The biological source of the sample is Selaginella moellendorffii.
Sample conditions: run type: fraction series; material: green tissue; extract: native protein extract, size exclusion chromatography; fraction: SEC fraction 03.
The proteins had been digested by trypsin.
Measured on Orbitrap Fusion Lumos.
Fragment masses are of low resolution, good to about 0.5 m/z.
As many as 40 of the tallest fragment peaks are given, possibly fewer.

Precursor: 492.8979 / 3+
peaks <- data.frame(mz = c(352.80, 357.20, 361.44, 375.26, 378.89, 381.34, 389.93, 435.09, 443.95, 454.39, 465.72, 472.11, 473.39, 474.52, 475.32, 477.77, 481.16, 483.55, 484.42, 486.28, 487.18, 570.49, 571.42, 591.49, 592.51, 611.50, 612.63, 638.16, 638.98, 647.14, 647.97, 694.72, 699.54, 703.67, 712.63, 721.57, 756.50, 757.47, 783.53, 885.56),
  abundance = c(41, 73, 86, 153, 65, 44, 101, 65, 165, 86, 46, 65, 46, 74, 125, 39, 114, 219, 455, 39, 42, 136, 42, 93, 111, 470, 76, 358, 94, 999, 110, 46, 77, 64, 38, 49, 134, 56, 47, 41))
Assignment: ALAHAQEGEEM[Oxidation]FK, probability 0.99
Calculated monoisotopic mass: 1475.6715 Da | Precursor error: +0.3 ppm | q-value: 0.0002 | Species: Selaginella moellendorffii | Neutral mass: 1475.672 Da
Peaks accounted for: 647.14 -> y11^2 | 611.50 -> y10^2 | 638.16 -> y11-H2O^2 | 375.26 -> b4-H2O | 570.49 -> y4 | 756.50 -> y6 | 592.51 -> b6 or b11^2 | 389.93 -> b8^2 | 454.39 -> b9^2 | 361.44 -> b7^2 | 699.54 -> y5 | 378.89 -> y6^2 | 757.47 -> y6 iso1 | 721.57 -> b7 | 571.42 -> y4 iso1 | 885.56 -> y7